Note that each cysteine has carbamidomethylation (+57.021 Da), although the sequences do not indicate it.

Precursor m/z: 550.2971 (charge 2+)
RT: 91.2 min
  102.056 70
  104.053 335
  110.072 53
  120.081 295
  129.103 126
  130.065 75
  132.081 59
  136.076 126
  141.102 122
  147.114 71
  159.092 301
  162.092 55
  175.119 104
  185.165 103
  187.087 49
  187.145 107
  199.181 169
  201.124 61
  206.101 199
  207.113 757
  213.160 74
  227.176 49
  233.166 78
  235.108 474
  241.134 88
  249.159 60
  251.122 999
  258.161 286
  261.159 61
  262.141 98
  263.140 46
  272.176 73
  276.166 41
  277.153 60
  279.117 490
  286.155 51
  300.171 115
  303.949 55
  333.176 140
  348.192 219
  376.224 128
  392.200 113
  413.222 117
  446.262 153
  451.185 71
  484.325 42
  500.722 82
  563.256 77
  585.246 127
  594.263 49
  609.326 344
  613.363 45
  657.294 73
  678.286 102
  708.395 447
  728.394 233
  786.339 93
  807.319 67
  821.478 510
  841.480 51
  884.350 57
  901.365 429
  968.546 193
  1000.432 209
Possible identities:
  MFIVYLADK: confident, 99%
Modified residues: none
Chemical formula: C53H82N10O13S
Calculated mass: 1098.5784 Da
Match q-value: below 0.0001
Species: Mus musculus
Measured neutral mass: 1098.580 Da
Residues the ladder does not order: none
Peak labels: 251.122 [a2], 821.478 [y7], 279.117 [b2], 708.395 [y6], 609.326 [y5], 104.053 [Imm-M], 120.081 [Imm-F], 348.192 [YLA internal], 968.546 [y8], 446.262 [y4], 333.176 [y3], 376.224 [IVY internal], 136.076 [Imm-Y], 129.103 [y1-18], 392.200 [b3], 185.165 [IV-28 internal], 262.141 [y2], 233.166 [FI-28 internal], 213.160 [IV internal], 147.114 [y1], 261.159 [FI internal], 277.153 [YL internal], 249.159 [YL-28 internal], 263.140 [VY internal]

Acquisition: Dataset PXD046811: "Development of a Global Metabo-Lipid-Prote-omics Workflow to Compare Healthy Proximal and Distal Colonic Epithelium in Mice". This sample is of Mus musculus origin. Recorded for this sample: genotype: wild type; health: healthy. Enzyme: trypsin. Measured on Q Exactive HF-X (HCD).